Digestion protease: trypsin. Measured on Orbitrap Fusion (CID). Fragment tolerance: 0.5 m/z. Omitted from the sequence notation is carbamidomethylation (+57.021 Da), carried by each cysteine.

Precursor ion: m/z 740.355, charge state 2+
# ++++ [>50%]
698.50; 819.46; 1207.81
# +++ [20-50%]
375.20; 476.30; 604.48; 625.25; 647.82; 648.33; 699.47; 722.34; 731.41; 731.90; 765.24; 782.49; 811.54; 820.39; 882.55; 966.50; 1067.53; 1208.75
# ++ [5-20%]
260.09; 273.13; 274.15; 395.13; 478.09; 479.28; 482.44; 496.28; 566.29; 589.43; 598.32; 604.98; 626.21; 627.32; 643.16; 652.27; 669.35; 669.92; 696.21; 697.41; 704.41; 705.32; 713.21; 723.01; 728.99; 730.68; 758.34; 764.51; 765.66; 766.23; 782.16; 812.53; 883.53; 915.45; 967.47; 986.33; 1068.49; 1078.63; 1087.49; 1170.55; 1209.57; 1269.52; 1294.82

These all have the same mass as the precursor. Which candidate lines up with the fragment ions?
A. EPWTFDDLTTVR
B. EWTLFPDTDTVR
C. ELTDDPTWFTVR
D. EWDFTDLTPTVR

A; EPWTFDDLTTVR. How many b and y ions match? 9 for A, 2 for B, 2 for C and 2 for D.

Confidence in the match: 0.99
Ion assignments:
ion	m/z
y(2)	274.15
y(3)	375.20
b(3)-H2O	395.13
y(4)	476.30
b(4)-H2O	496.28
y(5)	589.43
y(10)(2+)	627.32
b(5)-H2O	643.16
y(6)	704.41
y(6)+i	705.32
parent-H2O(2+)	731.41
b(6)-H2O	758.34
y(7)	819.46
y(7)+i	820.39
y(8)	966.50
y(8)+i	967.47
y(9)	1067.53
y(9)+i	1068.49
b(9)-H2O	1087.49